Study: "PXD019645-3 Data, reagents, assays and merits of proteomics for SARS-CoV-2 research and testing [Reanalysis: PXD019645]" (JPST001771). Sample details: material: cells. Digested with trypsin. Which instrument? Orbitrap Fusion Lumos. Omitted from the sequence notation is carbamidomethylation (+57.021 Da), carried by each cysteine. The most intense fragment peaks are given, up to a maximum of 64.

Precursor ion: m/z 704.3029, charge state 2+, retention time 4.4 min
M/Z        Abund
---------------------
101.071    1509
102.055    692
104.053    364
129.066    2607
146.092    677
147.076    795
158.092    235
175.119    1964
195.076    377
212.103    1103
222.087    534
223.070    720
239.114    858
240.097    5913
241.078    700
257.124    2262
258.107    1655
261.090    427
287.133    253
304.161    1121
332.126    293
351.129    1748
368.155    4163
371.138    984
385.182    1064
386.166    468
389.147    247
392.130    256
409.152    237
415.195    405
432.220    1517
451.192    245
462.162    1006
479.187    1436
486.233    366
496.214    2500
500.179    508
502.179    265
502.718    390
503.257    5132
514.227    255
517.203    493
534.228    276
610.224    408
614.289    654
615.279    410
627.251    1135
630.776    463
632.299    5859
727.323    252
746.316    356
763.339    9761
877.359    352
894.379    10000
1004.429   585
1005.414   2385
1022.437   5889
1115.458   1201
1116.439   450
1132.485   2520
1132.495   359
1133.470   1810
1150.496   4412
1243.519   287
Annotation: {"175.119": "y1", "304.161": "y2", "432.220": "y3", "503.257": "y4", "632.299": "y5", "763.339": "y6", "894.379": "y7", "1022.437": "y8", "1150.496": "y9", "258.107": "b2", "386.166": "b3", "514.227": "b4", "158.092": "y1-NH3", "287.133": "y2-NH3", "415.195": "y3-NH3", "486.233": "y4-NH3", "614.289": "y5-H2O", "746.316": "y6-NH3", "877.359": "y7-NH3", "1004.429": "y8-H2O", "1005.414": "y8-NH3", "502.718": "y8-H2O++", "1132.485": "y9-H2O", "1133.470": "y9-NH3", "630.776": "y10-H2O++", "240.097": "b2-H2O", "241.078": "b2-NH3", "368.155": "b3-H2O", "496.214": "b4-H2O", "627.251": "b5-H2O", "102.055": "a1", "257.124": "internal QQ", "261.090": "internal ME", "332.126": "internal MEA", "385.182": "internal QQQ", "392.130": "internal MME", "101.071": "imm(Q)", "104.053": "imm(M)"}
Putative peptide: EQQQMMEAQER
Conf.: 0.99
Other contenders: none close
Modified residues: none | Formula: C54H90N18O22S2 | Calculated mass: 1406.5918 Da | Error: -0.4 ppm | Share of listed intensity explained: 81%